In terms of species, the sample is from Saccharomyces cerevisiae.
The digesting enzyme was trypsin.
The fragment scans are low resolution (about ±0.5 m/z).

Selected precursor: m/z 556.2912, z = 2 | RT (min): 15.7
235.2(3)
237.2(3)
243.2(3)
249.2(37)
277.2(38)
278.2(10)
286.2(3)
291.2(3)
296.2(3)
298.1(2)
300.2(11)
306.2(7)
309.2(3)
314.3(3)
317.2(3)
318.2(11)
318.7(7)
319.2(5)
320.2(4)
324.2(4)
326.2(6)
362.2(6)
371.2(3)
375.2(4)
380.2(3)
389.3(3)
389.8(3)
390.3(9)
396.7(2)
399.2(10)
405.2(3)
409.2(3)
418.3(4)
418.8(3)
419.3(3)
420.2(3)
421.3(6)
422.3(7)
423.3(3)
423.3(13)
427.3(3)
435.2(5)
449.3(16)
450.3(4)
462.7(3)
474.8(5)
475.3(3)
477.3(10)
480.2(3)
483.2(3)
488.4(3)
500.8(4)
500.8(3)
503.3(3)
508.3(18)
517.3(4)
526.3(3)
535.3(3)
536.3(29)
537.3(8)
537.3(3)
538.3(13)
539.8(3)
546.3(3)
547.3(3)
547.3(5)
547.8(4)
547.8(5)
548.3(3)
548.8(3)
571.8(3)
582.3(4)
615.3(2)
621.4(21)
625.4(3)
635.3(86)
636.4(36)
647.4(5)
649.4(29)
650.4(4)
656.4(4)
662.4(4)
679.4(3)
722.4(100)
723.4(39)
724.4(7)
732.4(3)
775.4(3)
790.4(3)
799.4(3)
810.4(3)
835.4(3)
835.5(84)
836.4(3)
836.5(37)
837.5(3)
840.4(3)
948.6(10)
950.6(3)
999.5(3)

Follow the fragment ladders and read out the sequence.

Precursor m/z = 556.2912, charge = 2+, neutral mass = 1110.568 Da.

Reading from the C-terminal end, the y series starts at water plus a proton (19.018):
y 324.2: +305.2 = unidentified residues
y 423.3: +99.1 = V
y 538.3: +115.0 = D
y 635.3: +97.0 = P
y 722.4: +87.1 = S
y 835.5: +113.1 = L/I
y 948.6: +113.1 = L/I
Last y ion to whole peptide (MH+): 163.0 = Y

Beginning at a proton (1.007), read the b ions from the N-terminus:
b2 277.2: +276.2 = a gap that could be E + F, or E + M(+15.99), or L/I + Y
b3 390.3: +113.1 = L/I
b4 477.3: +87.0 = S

These steps get as far as YLLSPDV<305.2>, leaving the gaps open. Mass does not tell L from I, so L stands for either.

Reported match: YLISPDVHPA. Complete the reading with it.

305.2: HPA, 305.149 by calculation
Total: 1110.571 Da calculated, 1110.568 Da from the precursor.

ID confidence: 0.99
Explained peaks: 249.2 [a2], 277.2 [b2], 306.2 [y3-H2O], 318.2 [y6(2+)], 324.2 [y3], 390.3 [b3], 405.2 [y4-H2O], 423.3 [y4], 449.3 [a4], 477.3 [b4], 538.3 [y5], 635.3 [y6], 636.4 [y6 M+1], 722.4 [y7], 723.4 [y7 M+1], 835.5 [y8], 836.4 [y8 M+1], 948.6 [y9]